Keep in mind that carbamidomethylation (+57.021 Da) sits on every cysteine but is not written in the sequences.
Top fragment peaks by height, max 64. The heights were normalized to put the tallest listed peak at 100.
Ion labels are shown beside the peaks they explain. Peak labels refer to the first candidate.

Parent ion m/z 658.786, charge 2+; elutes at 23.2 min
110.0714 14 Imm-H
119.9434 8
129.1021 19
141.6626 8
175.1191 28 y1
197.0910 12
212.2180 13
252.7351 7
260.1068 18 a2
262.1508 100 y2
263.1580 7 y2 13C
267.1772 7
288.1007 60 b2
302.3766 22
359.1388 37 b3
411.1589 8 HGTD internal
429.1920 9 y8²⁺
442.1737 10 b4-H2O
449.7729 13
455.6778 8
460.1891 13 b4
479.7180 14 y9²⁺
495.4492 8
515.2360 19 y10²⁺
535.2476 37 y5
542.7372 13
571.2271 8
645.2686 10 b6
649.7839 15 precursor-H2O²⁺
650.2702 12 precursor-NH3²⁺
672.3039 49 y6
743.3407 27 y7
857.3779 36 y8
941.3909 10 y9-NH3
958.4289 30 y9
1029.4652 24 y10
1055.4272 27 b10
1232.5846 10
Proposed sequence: (+27.99)-CVATNAHGTDSR (90%)
Modified residues: formylation on the N-terminus; Formula: C50H81N19O21S; Calculated mass: 1315.5575 Da; Share of listed intensity explained: 80%; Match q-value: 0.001; Precursor neutral mass: 1315.557 Da; Order taken from the database: C1-V2, G8-D10

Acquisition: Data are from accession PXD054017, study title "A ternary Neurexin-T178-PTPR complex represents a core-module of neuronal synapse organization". Species listed for the study: Mus musculus and Rattus norvegicus. Recorded for this sample: material: brain membrane fraction; treatment: none (input membranes); method: Q Exactive HF-X, HCD top25. The peptides come from proteins digested with trypsin. The fragmentation method was HCD.